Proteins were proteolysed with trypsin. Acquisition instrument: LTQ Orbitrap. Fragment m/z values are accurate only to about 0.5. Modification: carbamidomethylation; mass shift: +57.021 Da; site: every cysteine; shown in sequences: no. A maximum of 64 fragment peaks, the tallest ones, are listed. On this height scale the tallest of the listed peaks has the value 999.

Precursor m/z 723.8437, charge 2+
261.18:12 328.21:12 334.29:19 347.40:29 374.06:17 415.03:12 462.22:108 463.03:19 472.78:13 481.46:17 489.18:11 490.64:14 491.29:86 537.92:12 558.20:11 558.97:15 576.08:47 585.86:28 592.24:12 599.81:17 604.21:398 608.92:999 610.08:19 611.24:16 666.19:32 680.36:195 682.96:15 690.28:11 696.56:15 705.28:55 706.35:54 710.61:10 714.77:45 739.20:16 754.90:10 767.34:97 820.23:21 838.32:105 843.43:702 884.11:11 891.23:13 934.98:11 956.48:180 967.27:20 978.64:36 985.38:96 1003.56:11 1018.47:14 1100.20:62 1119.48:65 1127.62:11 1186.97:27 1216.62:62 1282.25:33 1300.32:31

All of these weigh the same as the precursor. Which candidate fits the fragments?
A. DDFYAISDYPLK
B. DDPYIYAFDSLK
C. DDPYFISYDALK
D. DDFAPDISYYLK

Candidate B. Count the b and y ions that match: 4 for A, 17 for B, 10 for C and 5 for D.

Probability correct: 0.99
Interpreted peaks: 462.22 y4+ | 463.03 y4+ isotope | 491.29 b4+ | 604.21 b5+ | 608.92 y10++ | 666.19 y11++ | 680.36 y6+ | 714.77 prec-H2O++ | 767.34 b6+ | 820.23 b7-H2O+ | 838.32 b7+ | 843.43 y7+ | 956.48 y8+ | 985.38 b8+ | 1119.48 y9+ | 1216.62 y10+